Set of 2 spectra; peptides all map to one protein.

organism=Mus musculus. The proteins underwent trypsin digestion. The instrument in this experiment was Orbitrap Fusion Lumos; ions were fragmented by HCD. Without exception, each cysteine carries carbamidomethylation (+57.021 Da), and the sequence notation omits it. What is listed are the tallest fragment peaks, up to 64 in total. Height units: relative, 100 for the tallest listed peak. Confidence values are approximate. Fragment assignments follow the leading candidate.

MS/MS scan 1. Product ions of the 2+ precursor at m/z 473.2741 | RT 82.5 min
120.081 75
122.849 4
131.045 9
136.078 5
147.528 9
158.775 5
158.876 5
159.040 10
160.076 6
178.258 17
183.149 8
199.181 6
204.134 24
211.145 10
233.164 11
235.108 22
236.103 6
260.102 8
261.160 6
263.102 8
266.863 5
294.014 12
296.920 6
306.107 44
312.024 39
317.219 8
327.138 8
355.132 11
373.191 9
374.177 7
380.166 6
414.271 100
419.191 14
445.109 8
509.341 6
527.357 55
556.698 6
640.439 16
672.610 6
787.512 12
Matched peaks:
m/z 120.081: imm. F
m/z 131.045: a1
m/z 159.040: b1
m/z 183.149: int. IP-CO
m/z 204.134: y2
m/z 211.145: int. IP
m/z 233.164: int. FL-CO
m/z 261.160: int. FL
m/z 306.107: b2
m/z 317.219: y3
m/z 414.271: y4
m/z 419.191: b3
m/z 527.357: y5
m/z 640.439: y6
m/z 787.512: y7
Top candidate: [Carbamyl]-DFLIPIGK
ID confidence: 85%

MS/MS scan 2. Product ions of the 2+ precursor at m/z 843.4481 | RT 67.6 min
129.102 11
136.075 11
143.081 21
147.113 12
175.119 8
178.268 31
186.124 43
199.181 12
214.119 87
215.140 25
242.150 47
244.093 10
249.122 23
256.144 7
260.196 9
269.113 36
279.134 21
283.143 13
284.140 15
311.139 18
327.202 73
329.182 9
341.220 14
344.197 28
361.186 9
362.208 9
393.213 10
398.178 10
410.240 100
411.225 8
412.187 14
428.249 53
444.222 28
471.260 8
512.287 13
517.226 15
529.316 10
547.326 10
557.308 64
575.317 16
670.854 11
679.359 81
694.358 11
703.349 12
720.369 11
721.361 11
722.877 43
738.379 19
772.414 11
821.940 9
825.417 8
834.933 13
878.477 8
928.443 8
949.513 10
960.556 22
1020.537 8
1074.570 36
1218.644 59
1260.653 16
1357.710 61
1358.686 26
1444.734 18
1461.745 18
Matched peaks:
m/z 129.102: y1-H2O
m/z 143.081: b1
m/z 147.113: y1
m/z 242.150: b2
m/z 260.196: y2
m/z 329.182: b3
m/z 428.249: y8-H2O 2+
m/z 670.854: y12-NH3 2+
m/z 679.359: y12 2+
m/z 722.877: y13 2+
m/z 772.414: y14 2+
m/z 834.933: parent-NH3 2+
m/z 1074.570: y10
m/z 1260.653: y11
m/z 1357.710: y12
m/z 1444.734: y13
Top candidate: [Carbamyl]-VVSPWNSEDAKGLIK
ID confidence: 85%

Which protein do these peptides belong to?
Pyruvate dehydrogenase E1 component subunit beta, mitochondrial (Pdhb, Q9D051).

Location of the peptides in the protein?
VVSPWNSEDAKGLIK (174-188), DFLIPIGK (220-227).

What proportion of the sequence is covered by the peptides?
They cover 23 of 359 residues (6%).